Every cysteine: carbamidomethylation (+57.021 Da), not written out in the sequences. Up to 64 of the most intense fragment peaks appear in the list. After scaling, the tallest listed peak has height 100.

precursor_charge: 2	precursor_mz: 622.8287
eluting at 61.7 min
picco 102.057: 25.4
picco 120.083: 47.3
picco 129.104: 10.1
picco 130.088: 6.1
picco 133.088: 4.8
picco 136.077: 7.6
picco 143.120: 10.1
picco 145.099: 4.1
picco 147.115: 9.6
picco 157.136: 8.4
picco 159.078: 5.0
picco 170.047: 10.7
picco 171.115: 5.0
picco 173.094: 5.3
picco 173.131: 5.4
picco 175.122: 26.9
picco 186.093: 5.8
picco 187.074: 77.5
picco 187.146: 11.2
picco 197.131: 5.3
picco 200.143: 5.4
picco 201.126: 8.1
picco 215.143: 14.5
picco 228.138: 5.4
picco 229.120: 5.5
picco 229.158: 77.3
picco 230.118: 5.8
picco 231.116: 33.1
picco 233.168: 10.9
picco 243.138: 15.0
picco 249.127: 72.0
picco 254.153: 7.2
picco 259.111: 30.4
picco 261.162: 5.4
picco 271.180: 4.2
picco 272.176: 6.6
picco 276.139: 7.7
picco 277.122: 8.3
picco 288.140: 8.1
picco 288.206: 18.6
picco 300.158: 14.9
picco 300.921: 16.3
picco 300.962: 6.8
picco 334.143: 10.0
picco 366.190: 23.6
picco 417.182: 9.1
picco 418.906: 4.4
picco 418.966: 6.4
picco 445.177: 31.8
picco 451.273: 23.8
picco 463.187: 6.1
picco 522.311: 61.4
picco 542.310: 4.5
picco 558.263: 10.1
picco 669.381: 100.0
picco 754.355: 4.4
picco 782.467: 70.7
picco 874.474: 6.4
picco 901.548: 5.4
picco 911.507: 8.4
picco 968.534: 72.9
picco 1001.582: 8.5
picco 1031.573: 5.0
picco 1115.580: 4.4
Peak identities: 175.12: y1+ +R, 288.21: y2+ +L, 451.27: y3+ +Y, 522.31: y4+ +A, 669.38: y5+ +F, 782.47: y6+ +L, 911.51: y7+ +E, 968.53: y8+ +G, 277.12: b2+ +EF, 334.14: b3+ +G, 463.19: b4+ +E, 271.18: y2-NH3+, 259.11: b2-H2O+, 445.18: b4-H2O+, 558.26: b5-H2O+, 102.06: a1+, 249.13: a2+, 159.08: int. GE-CO, 187.07: int. GE, 215.14: int. EL-CO, 233.17: int. LF-CO, 243.14: int. EL, 261.16: int. LF, 300.16: int. GEL, 120.08: immonium F, 136.08: immonium Y
Rank 1: EFGELFAYLR
Assignment confidence: high
Modifications: none; Molecular formula: C60H85N13O16; Calculated monoisotopic mass: 1243.6237 Da; Intensity explained: 67%; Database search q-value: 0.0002; Protein: 2-isopropylmalate synthase (leuA, A0A2X0RJE6); Position in protein: 178-187; Neutral mass: 1243.643 Da; Order taken from the database: E1-F2

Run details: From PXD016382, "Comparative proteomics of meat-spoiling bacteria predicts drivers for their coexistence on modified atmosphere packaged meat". Recorded for this sample: material: bacterial cells; medium: meat simulation medium; time: exponential growth phase. Proteins were proteolysed with trypsin. Fragment spectra were generated by HCD and measured on Q Exactive HF-X.